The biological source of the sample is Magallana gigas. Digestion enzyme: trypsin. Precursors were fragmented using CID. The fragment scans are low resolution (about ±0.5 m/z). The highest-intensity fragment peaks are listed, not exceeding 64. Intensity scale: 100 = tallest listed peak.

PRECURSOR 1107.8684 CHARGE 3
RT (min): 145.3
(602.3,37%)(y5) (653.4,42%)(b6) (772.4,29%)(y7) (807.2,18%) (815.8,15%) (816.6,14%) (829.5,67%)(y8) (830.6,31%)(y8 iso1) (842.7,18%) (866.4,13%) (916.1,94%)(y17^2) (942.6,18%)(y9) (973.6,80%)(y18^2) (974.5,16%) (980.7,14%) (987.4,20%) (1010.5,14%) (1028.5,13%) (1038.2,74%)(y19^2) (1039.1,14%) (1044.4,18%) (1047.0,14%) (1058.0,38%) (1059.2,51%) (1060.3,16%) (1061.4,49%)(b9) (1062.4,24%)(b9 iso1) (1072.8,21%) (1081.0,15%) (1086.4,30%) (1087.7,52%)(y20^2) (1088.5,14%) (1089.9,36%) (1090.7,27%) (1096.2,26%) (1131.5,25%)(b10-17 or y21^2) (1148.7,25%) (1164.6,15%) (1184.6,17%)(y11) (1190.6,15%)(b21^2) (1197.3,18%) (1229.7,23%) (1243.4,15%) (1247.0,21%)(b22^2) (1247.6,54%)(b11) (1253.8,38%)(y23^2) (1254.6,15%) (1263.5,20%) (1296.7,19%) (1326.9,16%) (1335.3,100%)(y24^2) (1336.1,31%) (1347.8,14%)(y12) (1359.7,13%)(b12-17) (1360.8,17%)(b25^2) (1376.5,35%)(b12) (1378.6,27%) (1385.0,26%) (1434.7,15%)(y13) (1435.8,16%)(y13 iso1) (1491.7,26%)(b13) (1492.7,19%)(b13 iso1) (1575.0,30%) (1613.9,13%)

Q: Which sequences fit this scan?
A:
* EVDPLVYNMSVEDPGEISYNQIGGLGEQIR - 99%

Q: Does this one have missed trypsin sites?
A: Count: 0.

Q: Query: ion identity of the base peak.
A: m/z 1335.3, ion y24^2, the last 24 residues (YNMSVEDPGEISYNQIGGLGEQIR), charge 2+.

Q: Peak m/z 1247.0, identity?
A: It is b22^2 at m/z 1247.0: the first 22 residues (EVDPLVYNMSVEDPGEISYNQI), charge 2+.

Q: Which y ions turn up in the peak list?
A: y5, y7, y8, y9, y11, y12, y13, y17, y18, y19, y20, y23 and y24.